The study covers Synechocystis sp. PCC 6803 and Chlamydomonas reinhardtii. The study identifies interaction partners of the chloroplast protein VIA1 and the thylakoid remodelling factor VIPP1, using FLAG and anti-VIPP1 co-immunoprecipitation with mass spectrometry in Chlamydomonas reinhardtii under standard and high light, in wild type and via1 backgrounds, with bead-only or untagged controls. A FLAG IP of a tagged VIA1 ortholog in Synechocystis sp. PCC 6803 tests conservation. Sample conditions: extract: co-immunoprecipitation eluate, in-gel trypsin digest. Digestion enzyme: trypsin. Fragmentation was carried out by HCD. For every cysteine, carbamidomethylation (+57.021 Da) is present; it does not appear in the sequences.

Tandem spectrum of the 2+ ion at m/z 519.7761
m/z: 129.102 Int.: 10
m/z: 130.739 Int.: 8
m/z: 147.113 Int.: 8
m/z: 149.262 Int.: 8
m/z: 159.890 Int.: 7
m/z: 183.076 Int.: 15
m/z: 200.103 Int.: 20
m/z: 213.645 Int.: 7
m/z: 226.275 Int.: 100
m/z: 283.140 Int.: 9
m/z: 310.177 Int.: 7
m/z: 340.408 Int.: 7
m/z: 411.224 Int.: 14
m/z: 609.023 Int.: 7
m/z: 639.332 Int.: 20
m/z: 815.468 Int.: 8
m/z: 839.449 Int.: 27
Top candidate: AQTVLDTYK (prob. 0.99)
Modifications: none; Elemental formula: C46H75N11O16; Calculated monoisotopic mass: 1037.5393 Da; Precursor mass error: -1.6 ppm; Share of listed intensity explained: 46%; Protein: phosphoribosylformylglycinamidine synthase (CHLRE_08g364800v5, A8J3Y6); Taxon: Chlamydomonas reinhardtii
Peaks accounted for: 129.102 is y1-H2O, 147.113 is y1, 183.076 is b2-NH3, 200.103 is b2, 283.140 is b3-H2O, 310.177 is y2, 411.224 is y3, 639.332 is y5, 839.449 is y7